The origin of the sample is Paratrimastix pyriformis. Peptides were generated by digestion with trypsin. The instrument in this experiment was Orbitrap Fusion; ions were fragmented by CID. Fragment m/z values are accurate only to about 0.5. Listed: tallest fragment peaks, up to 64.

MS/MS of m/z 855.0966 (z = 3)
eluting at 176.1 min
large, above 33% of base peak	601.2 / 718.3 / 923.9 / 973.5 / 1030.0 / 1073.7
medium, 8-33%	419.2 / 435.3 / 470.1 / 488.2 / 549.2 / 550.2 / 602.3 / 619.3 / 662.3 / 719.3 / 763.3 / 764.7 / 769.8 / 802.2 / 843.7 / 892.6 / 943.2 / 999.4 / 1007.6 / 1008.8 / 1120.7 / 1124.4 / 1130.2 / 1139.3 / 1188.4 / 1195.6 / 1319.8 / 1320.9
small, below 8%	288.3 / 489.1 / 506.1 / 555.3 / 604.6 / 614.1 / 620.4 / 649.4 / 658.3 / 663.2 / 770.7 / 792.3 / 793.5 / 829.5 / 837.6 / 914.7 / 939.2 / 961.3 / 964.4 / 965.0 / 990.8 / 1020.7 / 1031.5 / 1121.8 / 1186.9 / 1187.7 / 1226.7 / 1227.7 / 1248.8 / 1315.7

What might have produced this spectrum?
{"(ac)-M(ox)QTSLVENPSVAQLDETLNFLR": 0.99}

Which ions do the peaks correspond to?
[(973.5, "y17^2"), (923.9, "y16^2"), (1030.0, "y18^2"), (718.3, "b6"), (601.2, "b5-H2O"), (1007.6, "y8"), (549.2, "y4"), (419.2, "b3"), (802.2, "y14^2"), (1008.8, "y8 iso1"), (619.3, "b5"), (719.3, "b6 iso1"), (488.2, "b4-H2O"), (1120.7, "y9"), (435.3, "y3"), (1319.8, "y11"), (763.3, "y6"), (550.2, "y4 iso1"), (892.6, "y7"), (769.8, "b14-H2O^2"), (1320.9, "y11 iso1"), (662.3, "y5"), (829.5, "b7-H2O"), (506.1, "b4"), (1121.8, "y9 iso1"), (1187.7, "y21^2"), (961.3, "b8"), (1020.7, "y18-H2O^2"), (288.3, "y2"), (1248.8, "y10"), (658.3, "b12^2"), (649.4, "b12-H2O^2"), (620.4, "b5 iso1"), (1315.7, "b12")]

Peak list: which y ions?
y2, y3, y4, y5, y6, y7, y8, y9, y10, y11, y14, y16, y17, y18 and y21.

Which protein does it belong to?
Purine nucleoside phosphorylase (PAPYR_1748, A0ABQ8UR69), residues 1 to 22.

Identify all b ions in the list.
b3, b4, b5, b6, b8 and b12.